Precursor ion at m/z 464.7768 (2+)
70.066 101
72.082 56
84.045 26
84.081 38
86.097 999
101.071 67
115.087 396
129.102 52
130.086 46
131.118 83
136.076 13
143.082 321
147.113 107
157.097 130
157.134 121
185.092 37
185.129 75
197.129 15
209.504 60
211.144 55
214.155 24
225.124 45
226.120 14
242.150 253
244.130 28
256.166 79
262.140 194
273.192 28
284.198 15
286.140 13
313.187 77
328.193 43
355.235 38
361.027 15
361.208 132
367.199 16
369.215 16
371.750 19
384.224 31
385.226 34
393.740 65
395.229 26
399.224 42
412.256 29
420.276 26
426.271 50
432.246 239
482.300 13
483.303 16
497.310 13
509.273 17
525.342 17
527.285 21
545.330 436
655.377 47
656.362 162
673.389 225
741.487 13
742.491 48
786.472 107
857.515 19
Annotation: y1+ 147.113; y2+ 262.140; y3+ 361.208; y4+ 432.246; y5+ 545.330; y6+ 673.389; y7+ 786.472; y7++ 393.740; y8+ 857.515; b2+ 143.082; b3+ 256.166; b4+ 384.224; b5+ 497.310; y1-H2O+ 129.102; y1-NH3+ 130.086; y2-H2O+ 244.130; y6-H2O+ 655.377; y6-NH3+ 656.362; y6-H2O++ 328.193; y7-NH3++ 385.226; b4-NH3+ 367.199; a2+ 115.087; internal AL-CO 157.134; internal AL 185.129; internal LQ-CO 214.155; internal LQ 242.150; internal LAV 284.198; internal AVD 286.140; internal ALQ 313.187; internal LQL 355.235; internal LAVD 399.224; internal QLAV 412.256; internal ALQL 426.271; imm(V) 72.082; imm(Q-NH3) 84.045; imm(K-NH3) 84.081; imm(L/I) 86.097; imm(Q) 101.071
Peptide candidates:
#1 AALQLAVDK (confidence 99%)
Mods: none | Formula: C41H73N11O13 | Theoretical neutral mass: 927.5389 Da | Bond coverage: 8 of 8 | Observed mass: 927.539 Da | Order not fixed by the main ion series: none

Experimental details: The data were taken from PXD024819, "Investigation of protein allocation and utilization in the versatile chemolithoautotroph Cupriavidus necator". This one is from Cupriavidus necator H16. The sample: strain: H16 (DSM 428); genome: GCA_000009285.2; material: whole cells; setting: chemostat steady state; medium: minimal medium, ammonium limitation (fructose carbon source); dilution rate: 0.25 per hour. The proteins underwent trypsin digestion. Instrument used: Q Exactive HF. Fragmentation used: HCD.